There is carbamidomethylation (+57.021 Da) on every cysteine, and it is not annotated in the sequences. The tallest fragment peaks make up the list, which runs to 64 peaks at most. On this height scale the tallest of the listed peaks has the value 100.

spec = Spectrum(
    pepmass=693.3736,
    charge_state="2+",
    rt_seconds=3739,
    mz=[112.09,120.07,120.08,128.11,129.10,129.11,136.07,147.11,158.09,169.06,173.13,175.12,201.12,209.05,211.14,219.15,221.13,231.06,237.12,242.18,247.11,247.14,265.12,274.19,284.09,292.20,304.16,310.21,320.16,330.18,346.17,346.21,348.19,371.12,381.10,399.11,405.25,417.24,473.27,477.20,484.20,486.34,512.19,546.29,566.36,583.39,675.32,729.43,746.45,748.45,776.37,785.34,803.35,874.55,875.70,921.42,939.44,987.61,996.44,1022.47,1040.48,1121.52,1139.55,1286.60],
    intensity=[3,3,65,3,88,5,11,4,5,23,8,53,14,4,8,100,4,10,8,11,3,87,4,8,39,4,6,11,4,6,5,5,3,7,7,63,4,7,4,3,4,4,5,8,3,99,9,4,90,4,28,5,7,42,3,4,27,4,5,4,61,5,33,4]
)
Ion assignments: 175.12 -> y(1) +R; 274.19 -> y(2) +V; 486.34 -> y(4) +LV; 583.39 -> y(5) +P; 746.45 -> y(6) +Y; 874.55 -> y(7) +K; 169.06 -> b(2) +AN[Ammonia-loss]; 284.09 -> b(3) +D; 399.11 -> b(4) +D; 512.19 -> b(5) +L; 803.35 -> b(7) +KY; 158.09 -> y(1)-NH3; 566.36 -> y(5)-NH3; 381.10 -> b(4)-H2O; 785.34 -> b(7)-H2O; 371.12 -> a(4); 484.20 -> a(5); 310.21 -> internal PLV; 405.25 -> internal LKY; 473.27 -> internal YPLV; 112.09 -> immonium R-NH3; 129.11 -> immonium R; 136.07 -> immonium Y
Likeliest peptide: AN[Ammonia-loss]DDLKYPLVVR (likely, 75%)

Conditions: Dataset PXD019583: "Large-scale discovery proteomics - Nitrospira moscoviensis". Material from Nitrospira moscoviensis was analysed. Experimental condition: run type: fraction series; strain: M-1; genome: NZ_CP011801.1; material: cells; medium: NOB mineral salts medium with nitrite; setting: membrane bioreactor, steady state; extract: soluble protein fraction, high pH reversed-phase fractionated; fraction: high pH fraction 3. For digestion, trypsin was used. What were the spectra measured on? Q Exactive.